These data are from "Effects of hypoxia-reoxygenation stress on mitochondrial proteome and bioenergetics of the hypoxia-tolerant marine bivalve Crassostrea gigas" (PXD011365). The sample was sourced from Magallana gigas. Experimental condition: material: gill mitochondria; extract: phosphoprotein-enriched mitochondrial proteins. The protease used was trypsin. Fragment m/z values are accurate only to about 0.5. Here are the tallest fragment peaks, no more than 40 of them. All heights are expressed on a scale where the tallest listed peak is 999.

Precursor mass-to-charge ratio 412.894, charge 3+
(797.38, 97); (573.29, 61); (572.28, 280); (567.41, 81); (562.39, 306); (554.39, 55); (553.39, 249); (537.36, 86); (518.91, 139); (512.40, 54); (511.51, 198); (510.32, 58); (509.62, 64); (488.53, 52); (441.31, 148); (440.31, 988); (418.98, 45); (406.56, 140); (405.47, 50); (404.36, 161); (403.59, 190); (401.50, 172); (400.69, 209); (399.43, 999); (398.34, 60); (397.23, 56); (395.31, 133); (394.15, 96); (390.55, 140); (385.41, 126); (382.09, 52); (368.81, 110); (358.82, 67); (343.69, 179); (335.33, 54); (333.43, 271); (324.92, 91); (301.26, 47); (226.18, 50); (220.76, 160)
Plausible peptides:
1. KLSQDPQPPAR: 0.99
Modifications: none
Chemical formula: C53H89N17O17
Backbone bonds with an ion: 3 of 10
Precursor neutral mass: 1235.660 Da
Residues whose order the peaks leave open: K1-D5, P8-R11
Identified fragments:
220.76,y4^2+
301.26,a3
333.43,y6^2+
335.33,b6^2+
399.43,b7^2+
440.31,y4
441.31,y4 iso1
572.28,b5
573.29,b5 iso1
797.38,b7